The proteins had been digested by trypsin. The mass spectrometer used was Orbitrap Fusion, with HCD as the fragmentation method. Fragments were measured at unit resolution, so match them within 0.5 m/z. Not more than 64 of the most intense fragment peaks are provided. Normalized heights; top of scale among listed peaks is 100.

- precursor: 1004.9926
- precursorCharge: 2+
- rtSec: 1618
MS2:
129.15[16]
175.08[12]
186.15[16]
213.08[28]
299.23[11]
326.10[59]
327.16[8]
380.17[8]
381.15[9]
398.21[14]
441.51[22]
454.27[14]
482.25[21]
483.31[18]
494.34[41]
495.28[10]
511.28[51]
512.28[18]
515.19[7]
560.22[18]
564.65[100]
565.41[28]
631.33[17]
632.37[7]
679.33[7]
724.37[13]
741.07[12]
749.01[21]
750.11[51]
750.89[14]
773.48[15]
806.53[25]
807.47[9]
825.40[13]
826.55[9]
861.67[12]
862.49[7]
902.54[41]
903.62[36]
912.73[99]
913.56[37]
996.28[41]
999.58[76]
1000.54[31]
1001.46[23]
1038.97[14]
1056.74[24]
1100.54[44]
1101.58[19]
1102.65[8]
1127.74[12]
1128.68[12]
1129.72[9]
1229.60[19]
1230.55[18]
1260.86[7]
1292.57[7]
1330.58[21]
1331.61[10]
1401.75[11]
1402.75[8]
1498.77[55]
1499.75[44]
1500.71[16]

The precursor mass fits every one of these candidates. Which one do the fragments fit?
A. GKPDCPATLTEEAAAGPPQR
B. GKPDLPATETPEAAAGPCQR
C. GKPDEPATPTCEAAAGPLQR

Option B. Per candidate, the matched b and y ions number 5 for A, 18 for B and 6 for C.

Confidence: 99%
Interpreted peaks: 912.73 (y18²⁺) | 999.58 (y10) | 1498.77 (y15) | 750.11 (y15²⁺) | 511.28 (b5) | 1100.54 (y11) | 1499.75 (y15+i) | 996.28 (precursor-H2O²⁺) | 494.34 (b5-NH3) | 902.54 (y9) | 1000.54 (y10+i) | 806.53 (y16²⁺) | 1330.58 (y13) | 1229.60 (y12) | 1101.58 (y11+i) | 560.22 (y5) | 1230.55 (y12+i) | 512.28 (b5+i) | 631.33 (y6) | 186.15 (b2) | 773.48 (y8) | 398.21 (b4) | 175.08 (y1) | 741.07 (y15-H2O²⁺) | 1401.75 (y14) | 495.28 (b5-NH3+i) | 1331.61 (y13+i) | 381.15 (b4-NH3) | 380.17 (b4-H2O) | 1402.75 (y14+i) | 632.37 (y6+i) | 679.33 (b7)